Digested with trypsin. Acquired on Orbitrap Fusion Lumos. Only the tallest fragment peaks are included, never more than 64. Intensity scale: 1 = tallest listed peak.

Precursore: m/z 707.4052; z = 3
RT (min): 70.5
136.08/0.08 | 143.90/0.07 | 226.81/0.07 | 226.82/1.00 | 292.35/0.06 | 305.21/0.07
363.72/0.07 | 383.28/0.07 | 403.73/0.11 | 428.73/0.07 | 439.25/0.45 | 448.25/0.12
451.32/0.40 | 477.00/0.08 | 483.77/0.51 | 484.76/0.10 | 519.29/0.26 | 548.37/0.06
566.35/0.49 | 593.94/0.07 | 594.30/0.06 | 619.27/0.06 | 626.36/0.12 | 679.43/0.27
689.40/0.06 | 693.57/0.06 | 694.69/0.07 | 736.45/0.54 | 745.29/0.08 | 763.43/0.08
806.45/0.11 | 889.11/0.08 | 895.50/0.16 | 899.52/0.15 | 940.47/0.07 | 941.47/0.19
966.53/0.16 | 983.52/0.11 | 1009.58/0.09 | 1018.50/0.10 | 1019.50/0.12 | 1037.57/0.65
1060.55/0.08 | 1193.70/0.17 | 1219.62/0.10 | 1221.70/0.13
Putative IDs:
1) RIINEPTAAALAYGLDK[TMTpro] | 0.99
PTMs: a TMTpro tag on K17 | Molecular formula: C89[13C]7H159N23[15N]2O28 | Monoisotopic mass: 2119.1962 Da | Intensity explained: 63% | Bond coverage: 10 of 16 | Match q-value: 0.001 | Measured neutral mass: 2119.194 Da | Residues whose order the peaks leave open: R1-I3, N4-E5, P6-A8, L11-A12
Explained peaks:
immonium Y: 136.08
tag ion: 305.21
b3: 383.28
b7-H2O++: 403.73
b8-H2O++: 439.25
b8++: 448.25
y1: 451.32
b9++: 483.77
b10++: 519.29
y2: 566.35
b5: 626.36
y3: 679.43
y4: 736.45
b7-H2O: 806.45
b8: 895.50
y5: 899.52
b9: 966.53
a10: 1009.58
b10: 1037.57
a12: 1193.70
b12: 1221.70